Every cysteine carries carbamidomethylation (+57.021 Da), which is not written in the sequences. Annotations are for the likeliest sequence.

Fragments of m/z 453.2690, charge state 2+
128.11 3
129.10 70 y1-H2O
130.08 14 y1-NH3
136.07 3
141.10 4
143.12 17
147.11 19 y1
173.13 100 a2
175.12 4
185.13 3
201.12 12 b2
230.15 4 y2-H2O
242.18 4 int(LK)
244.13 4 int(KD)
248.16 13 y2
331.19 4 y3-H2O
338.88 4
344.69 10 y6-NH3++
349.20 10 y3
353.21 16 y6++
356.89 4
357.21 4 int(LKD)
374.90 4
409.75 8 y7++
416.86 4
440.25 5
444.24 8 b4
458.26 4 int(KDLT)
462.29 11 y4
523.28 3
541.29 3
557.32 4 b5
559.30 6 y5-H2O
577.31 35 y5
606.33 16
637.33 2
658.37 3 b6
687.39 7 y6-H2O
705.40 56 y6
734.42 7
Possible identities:
1) SLKDLTTK, secure, 99%
Elemental formula: C39H72N10O14 | Theoretical neutral mass: 904.5229 Da | Matched intensity: 83% | Cleavages seen: 7 of 7 | Residues the ladder does not order: none

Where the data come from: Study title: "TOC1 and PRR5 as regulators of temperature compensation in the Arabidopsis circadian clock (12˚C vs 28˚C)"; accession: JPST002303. Sample species: Arabidopsis thaliana. Enzyme used for proteolysis: trypsin. Instrument = Orbitrap Exploris 480; fragmentation = HCD.